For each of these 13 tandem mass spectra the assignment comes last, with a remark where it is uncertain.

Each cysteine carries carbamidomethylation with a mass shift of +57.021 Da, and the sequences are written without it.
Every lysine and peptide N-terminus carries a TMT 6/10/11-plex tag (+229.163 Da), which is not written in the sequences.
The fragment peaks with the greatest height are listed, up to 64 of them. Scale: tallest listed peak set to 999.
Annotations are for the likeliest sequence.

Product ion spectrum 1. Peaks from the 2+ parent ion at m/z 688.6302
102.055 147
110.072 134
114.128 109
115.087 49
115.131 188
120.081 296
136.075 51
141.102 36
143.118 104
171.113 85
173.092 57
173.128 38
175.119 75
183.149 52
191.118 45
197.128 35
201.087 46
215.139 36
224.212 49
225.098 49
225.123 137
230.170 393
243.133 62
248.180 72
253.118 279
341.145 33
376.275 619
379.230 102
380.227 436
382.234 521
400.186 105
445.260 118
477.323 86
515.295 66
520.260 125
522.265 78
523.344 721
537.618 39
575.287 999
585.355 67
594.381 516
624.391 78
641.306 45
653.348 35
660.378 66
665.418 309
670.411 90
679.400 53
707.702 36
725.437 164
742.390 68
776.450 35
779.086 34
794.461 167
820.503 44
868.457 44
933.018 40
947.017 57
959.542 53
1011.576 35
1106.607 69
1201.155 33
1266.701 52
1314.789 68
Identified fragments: nothing assigned
Best candidate: unassigned

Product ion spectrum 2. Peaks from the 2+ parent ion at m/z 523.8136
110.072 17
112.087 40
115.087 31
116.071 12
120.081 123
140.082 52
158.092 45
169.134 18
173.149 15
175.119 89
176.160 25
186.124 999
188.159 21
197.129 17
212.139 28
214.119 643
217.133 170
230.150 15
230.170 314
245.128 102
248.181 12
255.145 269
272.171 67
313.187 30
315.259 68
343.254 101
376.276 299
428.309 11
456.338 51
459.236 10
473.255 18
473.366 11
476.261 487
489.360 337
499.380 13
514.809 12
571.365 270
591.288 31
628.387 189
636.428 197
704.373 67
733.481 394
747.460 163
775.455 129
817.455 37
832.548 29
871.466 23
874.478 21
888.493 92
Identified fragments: 175.119 y1 +R, 272.171 y2 +P, 628.387 b4, 775.455 b5 +F, 158.092 y1-NH3, 255.145 y2-NH3, 747.460 a5, 514.809 parent-H2O²⁺, 112.087 imm R-NH3, 120.081 imm F, 230.170 whole tag
Best candidate: AEVVFPR
Estimated probability: 25%
Could also be: none in contention

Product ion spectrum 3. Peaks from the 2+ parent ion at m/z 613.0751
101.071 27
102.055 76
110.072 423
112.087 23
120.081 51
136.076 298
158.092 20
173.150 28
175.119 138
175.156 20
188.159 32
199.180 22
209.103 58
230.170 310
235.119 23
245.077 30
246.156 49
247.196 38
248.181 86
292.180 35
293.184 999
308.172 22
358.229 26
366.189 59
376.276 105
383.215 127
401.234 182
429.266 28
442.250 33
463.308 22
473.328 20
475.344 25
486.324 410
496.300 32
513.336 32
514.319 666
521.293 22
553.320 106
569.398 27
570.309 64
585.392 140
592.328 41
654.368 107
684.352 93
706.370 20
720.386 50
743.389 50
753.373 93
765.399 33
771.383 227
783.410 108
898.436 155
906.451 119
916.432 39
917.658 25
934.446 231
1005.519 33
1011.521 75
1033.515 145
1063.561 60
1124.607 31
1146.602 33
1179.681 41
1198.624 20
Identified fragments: nothing assigned
Best candidate: none found

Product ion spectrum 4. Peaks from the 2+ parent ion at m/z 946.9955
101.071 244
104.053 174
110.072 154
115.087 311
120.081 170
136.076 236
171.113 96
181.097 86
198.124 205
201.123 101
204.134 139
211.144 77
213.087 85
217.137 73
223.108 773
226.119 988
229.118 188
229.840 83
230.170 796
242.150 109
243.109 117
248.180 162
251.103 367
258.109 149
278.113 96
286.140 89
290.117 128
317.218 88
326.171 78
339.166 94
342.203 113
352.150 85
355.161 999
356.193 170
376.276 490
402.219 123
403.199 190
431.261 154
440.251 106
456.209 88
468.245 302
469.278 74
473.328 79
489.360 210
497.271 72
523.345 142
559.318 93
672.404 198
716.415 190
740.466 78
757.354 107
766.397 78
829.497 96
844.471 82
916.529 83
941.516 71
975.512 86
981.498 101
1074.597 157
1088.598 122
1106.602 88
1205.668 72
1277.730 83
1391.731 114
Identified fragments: nothing assigned
Best candidate: no peptide assigned

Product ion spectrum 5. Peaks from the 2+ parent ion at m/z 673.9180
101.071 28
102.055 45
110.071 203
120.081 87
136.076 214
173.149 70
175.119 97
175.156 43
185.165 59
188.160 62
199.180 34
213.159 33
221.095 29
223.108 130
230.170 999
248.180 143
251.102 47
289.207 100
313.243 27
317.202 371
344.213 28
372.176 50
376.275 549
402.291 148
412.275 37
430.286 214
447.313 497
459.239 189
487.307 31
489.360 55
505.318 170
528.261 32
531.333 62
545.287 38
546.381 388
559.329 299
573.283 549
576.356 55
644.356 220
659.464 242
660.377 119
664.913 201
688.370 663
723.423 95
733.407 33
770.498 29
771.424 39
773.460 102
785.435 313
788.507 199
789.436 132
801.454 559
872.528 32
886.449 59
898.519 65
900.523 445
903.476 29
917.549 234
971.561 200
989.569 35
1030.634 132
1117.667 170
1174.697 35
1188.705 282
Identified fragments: nothing assigned
Best candidate: unknown

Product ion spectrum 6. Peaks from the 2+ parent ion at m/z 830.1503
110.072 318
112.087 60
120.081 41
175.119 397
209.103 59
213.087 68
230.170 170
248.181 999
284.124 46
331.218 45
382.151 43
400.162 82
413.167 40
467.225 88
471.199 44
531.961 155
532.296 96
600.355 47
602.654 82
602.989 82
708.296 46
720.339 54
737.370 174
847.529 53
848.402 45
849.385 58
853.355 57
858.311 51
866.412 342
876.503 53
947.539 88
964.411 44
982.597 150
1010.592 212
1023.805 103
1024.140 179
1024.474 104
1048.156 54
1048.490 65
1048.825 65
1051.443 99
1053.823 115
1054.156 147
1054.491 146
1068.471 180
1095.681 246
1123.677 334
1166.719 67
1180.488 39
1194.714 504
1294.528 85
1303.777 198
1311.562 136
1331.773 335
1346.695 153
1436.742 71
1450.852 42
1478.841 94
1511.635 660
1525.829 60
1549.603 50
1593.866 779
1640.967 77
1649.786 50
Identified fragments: nothing assigned
Best candidate: unassigned

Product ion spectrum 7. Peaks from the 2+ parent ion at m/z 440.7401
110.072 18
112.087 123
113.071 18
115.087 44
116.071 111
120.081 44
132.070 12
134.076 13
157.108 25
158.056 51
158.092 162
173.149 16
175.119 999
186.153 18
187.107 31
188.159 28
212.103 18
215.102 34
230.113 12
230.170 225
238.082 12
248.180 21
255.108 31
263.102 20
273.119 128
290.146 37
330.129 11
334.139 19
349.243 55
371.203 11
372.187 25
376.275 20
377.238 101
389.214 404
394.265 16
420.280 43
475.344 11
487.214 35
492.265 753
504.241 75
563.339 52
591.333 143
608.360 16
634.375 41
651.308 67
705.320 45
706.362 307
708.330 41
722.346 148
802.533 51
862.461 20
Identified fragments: nothing assigned
Best candidate: no confident match

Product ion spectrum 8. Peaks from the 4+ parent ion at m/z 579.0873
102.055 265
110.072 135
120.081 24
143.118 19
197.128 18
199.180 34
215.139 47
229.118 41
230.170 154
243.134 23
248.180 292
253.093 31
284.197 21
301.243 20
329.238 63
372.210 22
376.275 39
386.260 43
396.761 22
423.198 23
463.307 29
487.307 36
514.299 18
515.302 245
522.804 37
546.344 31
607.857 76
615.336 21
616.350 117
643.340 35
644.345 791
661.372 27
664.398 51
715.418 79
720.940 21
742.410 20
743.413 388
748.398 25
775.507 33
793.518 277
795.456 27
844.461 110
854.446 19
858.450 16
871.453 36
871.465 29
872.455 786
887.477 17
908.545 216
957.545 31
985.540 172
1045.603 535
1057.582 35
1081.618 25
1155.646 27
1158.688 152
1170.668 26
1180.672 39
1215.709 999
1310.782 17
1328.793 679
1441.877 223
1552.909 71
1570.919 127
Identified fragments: nothing assigned
Best candidate: unidentified

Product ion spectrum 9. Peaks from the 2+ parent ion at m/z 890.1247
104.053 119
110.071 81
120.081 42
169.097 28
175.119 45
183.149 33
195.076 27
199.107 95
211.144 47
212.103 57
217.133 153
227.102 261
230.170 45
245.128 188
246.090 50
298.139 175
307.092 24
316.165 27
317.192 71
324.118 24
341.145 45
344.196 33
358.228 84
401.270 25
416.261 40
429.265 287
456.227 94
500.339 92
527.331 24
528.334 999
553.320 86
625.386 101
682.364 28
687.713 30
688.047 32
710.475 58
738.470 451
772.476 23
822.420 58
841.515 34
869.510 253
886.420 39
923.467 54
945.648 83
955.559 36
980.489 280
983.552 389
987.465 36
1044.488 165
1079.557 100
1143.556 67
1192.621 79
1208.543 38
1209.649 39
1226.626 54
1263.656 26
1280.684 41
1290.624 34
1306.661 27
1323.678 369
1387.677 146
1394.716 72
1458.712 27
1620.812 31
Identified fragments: nothing assigned
Best candidate: unassigned

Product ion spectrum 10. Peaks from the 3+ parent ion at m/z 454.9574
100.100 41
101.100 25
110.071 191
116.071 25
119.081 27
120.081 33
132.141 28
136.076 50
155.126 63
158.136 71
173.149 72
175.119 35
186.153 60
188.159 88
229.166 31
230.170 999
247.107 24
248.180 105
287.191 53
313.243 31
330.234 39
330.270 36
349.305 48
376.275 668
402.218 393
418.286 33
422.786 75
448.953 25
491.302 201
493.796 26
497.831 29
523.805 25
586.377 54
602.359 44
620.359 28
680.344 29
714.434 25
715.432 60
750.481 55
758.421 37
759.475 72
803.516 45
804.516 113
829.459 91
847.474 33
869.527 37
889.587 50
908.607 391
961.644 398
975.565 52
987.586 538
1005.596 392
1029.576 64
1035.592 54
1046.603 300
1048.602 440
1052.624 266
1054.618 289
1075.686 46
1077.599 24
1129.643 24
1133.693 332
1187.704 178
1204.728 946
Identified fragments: nothing assigned
Best candidate: unidentified

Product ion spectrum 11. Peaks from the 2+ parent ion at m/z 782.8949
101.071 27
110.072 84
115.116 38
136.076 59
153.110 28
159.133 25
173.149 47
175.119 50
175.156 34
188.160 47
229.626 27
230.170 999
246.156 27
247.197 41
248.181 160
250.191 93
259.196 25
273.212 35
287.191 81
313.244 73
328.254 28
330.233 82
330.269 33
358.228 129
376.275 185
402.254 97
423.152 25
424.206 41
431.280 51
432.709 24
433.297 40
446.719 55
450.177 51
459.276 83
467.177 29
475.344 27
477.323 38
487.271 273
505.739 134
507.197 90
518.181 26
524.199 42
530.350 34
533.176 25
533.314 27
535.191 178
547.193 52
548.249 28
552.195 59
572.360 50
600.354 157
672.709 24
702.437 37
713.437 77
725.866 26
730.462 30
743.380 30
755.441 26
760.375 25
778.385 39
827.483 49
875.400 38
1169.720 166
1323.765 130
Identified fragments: nothing assigned
Best candidate: no confident match

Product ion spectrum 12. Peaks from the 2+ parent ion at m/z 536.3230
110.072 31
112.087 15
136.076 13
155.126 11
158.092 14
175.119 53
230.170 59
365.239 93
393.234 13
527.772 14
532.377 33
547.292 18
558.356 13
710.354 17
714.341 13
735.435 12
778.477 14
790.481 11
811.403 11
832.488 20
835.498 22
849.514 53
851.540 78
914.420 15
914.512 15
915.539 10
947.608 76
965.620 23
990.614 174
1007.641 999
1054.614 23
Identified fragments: nothing assigned
Best candidate: unknown

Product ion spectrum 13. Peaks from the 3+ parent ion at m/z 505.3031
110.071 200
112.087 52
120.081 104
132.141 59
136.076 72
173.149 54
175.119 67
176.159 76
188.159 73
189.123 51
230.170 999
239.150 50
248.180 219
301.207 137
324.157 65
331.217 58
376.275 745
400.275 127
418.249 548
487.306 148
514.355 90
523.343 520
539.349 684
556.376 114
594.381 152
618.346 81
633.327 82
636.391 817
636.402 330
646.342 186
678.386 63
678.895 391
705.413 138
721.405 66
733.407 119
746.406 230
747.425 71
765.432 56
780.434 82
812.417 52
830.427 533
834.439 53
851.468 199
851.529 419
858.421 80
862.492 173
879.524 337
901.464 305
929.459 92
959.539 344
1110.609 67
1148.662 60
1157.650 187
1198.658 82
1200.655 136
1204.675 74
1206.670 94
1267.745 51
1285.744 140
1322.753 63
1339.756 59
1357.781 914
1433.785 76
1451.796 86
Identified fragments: nothing assigned
Best candidate: not identified

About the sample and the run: The origin of the sample is Staphylococcus aureus. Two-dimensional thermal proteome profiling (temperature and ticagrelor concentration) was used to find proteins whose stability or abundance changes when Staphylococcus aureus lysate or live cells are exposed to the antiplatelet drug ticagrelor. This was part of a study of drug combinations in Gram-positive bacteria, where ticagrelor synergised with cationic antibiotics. Cells or lysate treated with ticagrelor doses, heated across a temperature range; soluble protein collected, processed by modified SP3, trypsin-digested, TMT-labelled, analysed by shotgun LC-MS/MS on a Q Exactive Orbitrap. Protein digestion was performed with trypsin. The data come from Q Exactive.